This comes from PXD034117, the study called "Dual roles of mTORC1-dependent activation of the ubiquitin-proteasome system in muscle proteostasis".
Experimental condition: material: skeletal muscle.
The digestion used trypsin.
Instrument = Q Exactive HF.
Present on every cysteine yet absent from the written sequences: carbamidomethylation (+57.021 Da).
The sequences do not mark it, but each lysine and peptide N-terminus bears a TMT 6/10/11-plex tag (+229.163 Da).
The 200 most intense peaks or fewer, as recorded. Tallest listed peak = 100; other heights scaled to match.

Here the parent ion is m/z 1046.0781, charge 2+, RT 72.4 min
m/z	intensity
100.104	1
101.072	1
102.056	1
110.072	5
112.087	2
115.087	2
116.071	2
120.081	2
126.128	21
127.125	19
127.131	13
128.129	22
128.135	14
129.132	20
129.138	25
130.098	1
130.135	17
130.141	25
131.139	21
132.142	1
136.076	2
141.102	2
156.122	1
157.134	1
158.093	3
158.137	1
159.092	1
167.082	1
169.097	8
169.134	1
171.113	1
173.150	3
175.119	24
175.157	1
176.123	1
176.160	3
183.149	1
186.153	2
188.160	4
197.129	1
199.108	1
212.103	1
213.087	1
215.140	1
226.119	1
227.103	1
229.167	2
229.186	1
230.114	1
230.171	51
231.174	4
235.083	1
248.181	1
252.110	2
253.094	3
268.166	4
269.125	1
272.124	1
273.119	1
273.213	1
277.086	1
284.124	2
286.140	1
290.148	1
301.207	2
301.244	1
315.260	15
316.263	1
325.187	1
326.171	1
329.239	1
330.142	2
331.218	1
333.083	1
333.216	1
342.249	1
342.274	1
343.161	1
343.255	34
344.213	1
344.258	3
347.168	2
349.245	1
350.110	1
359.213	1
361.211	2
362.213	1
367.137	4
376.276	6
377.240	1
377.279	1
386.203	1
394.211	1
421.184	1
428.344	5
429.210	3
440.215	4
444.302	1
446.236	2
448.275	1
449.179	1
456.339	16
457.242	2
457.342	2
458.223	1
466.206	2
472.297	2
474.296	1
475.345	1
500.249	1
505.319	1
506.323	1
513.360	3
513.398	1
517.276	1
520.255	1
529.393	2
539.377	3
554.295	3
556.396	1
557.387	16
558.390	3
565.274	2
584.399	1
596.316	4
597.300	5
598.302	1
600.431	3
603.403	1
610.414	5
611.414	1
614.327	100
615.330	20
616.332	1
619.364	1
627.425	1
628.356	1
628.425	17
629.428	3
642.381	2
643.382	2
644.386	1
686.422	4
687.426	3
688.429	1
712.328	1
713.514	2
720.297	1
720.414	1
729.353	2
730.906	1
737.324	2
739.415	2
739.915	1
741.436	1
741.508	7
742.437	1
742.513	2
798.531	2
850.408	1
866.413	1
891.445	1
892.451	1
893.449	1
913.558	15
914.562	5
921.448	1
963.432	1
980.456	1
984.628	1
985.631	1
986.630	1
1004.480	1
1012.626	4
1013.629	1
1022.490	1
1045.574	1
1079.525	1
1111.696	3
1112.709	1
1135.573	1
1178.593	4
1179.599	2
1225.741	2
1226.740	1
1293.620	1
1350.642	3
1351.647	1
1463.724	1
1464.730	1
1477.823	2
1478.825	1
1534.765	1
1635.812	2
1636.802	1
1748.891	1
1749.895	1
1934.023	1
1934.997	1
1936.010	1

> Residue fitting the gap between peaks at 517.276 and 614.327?
Peak-to-peak difference 97.051; matches proline (P), residue mass 97.053.

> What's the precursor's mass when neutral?
By the relation M = (m/z − 1.00728) × 2, M is 2090.142 Da.

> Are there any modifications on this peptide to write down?
None.

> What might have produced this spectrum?
LITAIGDVVNHDPAVGDR
Match confidence: 0.99

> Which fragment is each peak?
614.33 -> y6; 230.17 -> cleaved tag; 343.26 -> b1; 130.14 -> reporter; 129.14 -> reporter; 175.12 -> y1; 128.13 -> reporter; 126.13 -> reporter; 131.14 -> reporter; 129.13 -> reporter; 615.33 -> y6+i; 127.13 -> reporter; 628.43 -> b4; 130.14 -> reporter; 557.39 -> b3; 456.34 -> b2; 315.26 -> a1; 913.56 -> b7; 128.14 -> reporter; 127.13 -> reporter; 169.10 -> internal PA; 741.51 -> b5; 597.30 -> y6-NH3; 914.56 -> b7+i; 428.34 -> a2; 110.07 -> imm. H; 610.41 -> b4-H2O; 1012.63 -> b8; 268.17 -> internal PAV; 1178.59 -> y11; 231.17 -> cleaved tag+i; 440.22 -> internal PAVGD; 367.14 -> internal NHD; 596.32 -> y6-H2O; 600.43 -> a4; 629.43 -> b4+i; 539.38 -> b3-H2O; 344.26 -> b1+i; 429.21 -> y4-NH3; 158.09 -> y1-NH3; 253.09 -> internal HD; 1350.64 -> y13; 558.39 -> b3+i; 1111.70 -> b9; 1477.82 -> b12; 347.17 -> y3; 330.14 -> y3-NH3; 798.53 -> b6; 446.24 -> y4; 457.34 -> b2+i; 1225.74 -> b10; 739.42 -> b12(2+); 1179.60 -> y11+i; 141.10 -> internal PA-CO; 713.51 -> a5; 1635.81 -> y16; 729.35 -> y7; 252.11 -> internal NH; 742.51 -> b5+i; 466.21 -> internal VNHD; 112.09 -> imm. R-NH3; 529.39 -> a3; 284.12 -> internal DPA; 1013.63 -> b8+i; 1351.65 -> y13+i; 272.12 -> internal GDV; 325.19 -> internal PAVG; 1478.83 -> b12+i; 712.33 -> y7-NH3; 316.26 -> a1+i; 197.13 -> internal IT-H2O; 739.92 -> b12(2+)+i; 1079.53 -> y10; 176.12 -> y1+i; 616.33 -> y6+2i; 980.46 -> y9; 1463.72 -> y14; 1534.77 -> y15; 598.30 -> y6-NH3+i; 866.41 -> y8; 286.14 -> internal IGD; 273.12 -> y2-NH3; 132.14 -> reporter+i; 290.15 -> y2; 517.28 -> y5; 611.41 -> b4-H2O+i; 1226.74 -> b10+i; 1112.71 -> b9+i; 1748.89 -> y17; 730.91 -> b12-NH3(2+); 1749.90 -> y17+i; 1636.80 -> y16+i; 213.09 -> internal DP; 500.25 -> y5-NH3; 963.43 -> y9-NH3; 1293.62 -> y12; 215.14 -> internal IT; 343.16 -> internal AVGD; 984.63 -> a8; 421.18 -> internal HDPA; 1464.73 -> y14+i; 171.11 -> internal IG

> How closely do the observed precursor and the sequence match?
Since the calculated m/z is 1046.0734, the error works out to +4.5 ppm.

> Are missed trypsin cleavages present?
Count: 0.